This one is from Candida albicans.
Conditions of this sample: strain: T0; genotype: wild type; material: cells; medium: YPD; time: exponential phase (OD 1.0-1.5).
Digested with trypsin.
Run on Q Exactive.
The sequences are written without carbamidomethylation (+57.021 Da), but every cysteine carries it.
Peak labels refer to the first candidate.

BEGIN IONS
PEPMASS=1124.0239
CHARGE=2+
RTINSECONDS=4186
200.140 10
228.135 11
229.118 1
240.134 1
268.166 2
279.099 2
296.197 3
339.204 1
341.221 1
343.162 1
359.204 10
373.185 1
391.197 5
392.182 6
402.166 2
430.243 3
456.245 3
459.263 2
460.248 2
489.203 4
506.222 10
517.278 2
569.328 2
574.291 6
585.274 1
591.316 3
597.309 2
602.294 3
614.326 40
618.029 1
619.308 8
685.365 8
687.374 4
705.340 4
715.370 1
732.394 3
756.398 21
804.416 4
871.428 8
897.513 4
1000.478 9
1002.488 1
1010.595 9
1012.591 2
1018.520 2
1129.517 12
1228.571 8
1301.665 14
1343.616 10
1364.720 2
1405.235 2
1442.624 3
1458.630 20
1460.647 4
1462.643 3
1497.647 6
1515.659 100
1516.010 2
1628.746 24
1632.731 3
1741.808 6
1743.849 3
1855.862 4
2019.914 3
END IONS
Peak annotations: y3+ +PSR (359.204), y4+ +A (430.243), y5+ +S (517.278), y6+ +P (614.326), y7+ +A (685.365), y8+ +A (756.398), y9+ +D (871.428), y10+ +E (1000.478), y11+ +E (1129.517), y12+ +V (1228.571), y13+ +D (1343.616), y14+ +N(+0.98) (1458.630), y15+ +G (1515.659), y16+ +L (1628.746), y17+ +L (1741.808), y19+ +YD (2019.914), b2+ +NL (228.135), b3+ +Y (391.197), b4+ +D (506.222), b5+ +L (619.308), b6+ +L (732.394), y6-NH3+ (597.309), y15-H2O+ (1497.647), b3-H2O+ (373.185), b4-NH3+ (489.203), b6-NH3+ (715.370), a2+ (200.140), a5+ (591.316), internal-DL (229.118), internal-AAP (240.134), internal-YD (279.099), internal-SAPS (343.162), internal-LYD (392.182)
What it could be:
- NLYDLLGN(+0.98)DVEEDAAPSAPSR: 99%
Precursor error: -0.3 ppm
Cleavages seen: 17 of 20
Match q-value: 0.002
Residues the ladder does not order: N1-L2, P19-R21